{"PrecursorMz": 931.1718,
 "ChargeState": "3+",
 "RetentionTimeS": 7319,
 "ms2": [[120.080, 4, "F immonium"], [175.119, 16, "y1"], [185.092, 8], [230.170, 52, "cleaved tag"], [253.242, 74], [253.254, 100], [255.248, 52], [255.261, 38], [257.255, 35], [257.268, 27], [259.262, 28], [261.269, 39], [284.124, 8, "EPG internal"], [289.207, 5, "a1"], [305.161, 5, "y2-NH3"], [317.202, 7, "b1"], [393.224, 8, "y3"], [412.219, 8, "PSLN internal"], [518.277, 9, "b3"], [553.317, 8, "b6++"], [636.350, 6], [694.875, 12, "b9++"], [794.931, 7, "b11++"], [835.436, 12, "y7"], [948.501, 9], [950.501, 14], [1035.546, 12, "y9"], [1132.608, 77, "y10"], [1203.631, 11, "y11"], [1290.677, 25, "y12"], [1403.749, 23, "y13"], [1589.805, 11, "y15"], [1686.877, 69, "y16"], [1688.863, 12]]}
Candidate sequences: {"(+229.16)-SSNTK(+229.16)EPGEISAPSLNLNTAFR": "near certain"}
Molecular formula: C115[13C]8H201N31[15N]2O40
Calculated monoisotopic mass: 2790.4918 Da
Error: +0.6 ppm
Matched intensity: 47%
Bond coverage: 12 of 21
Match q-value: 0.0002
Organism: Mytilus galloprovincialis
Observed mass: 2790.494 Da
Residues whose order the peaks leave open: S2-N3, T4-E6, G8-E9, S14-L15, N16-T19, A20-F21

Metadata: Taxon: Mytilus galloprovincialis. Experimental condition: material: oocytes; multiplexed conditions: seawater control, DMSO 1.5 M, ethylene glycol 1.5 M, each cryoprotectant with flash freezing or monitored slow freezing; fraction: 6. Proteins were cut into peptides with trypsin. The instrument used was LTQ Orbitrap Elite.